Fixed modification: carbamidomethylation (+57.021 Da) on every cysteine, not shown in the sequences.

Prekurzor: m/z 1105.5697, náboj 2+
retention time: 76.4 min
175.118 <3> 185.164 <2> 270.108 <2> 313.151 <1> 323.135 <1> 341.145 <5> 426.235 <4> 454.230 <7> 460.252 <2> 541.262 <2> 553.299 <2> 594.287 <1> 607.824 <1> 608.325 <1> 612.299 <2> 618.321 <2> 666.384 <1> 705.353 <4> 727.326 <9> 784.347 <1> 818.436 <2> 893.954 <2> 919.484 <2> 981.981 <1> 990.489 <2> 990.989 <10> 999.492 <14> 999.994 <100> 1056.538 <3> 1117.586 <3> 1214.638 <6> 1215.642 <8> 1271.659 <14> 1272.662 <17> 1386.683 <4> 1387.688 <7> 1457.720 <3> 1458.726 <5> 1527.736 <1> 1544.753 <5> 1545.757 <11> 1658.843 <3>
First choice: VLPN[Deamidated]GAISADGPPTTLSGTGIDR (0.90)
Modifications: deamidation on N4
Molecular formula: C94H156N26O35
Precursor mass error: +1.0 ppm
Bonds covered: 14 of 22
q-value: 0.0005
Precursor neutral mass: 2209.125 Da
Order taken from the database: V1-L2, P3-A6, P13-T14, G18-T19, G20-D22
Assignments: y13 isotope (1272.662), y21++ (999.492), y13 (1271.659), y12 isotope (1215.642), PN[Deamidated]GAI internal (454.230), y14 isotope (1387.688), y12 (1214.638), y16 (1544.753), PN[Deamidated]GA internal (341.145), y7 (705.353), y14 (1386.683), y1 (175.118), y11 (1117.586), y15 (1457.720), PN[Deamidated]G internal (270.108), PN[Deamidated]GAIS internal (541.262), a2 (185.164), y6 (618.321), y9 (919.484), y8 (818.436), b6 (553.299), y21-H2O++ (990.489), y4 (460.252), b7 (666.384), y12++ isotope (608.325), y16-NH3 (1527.736), y12++ (607.824)

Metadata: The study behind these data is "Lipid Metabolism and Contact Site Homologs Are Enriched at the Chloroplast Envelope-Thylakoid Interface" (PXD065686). The sample material stems from Lathyrus oleraceus. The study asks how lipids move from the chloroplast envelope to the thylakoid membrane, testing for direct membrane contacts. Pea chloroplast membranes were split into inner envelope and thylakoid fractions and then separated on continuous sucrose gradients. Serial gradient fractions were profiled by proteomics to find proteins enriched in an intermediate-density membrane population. The sample: material: chloroplast membrane fraction; extract: sucrose gradient membrane fraction, in-gel tryptic digest. Digestion was done with trypsin. Source instrument: Orbitrap Eclipse.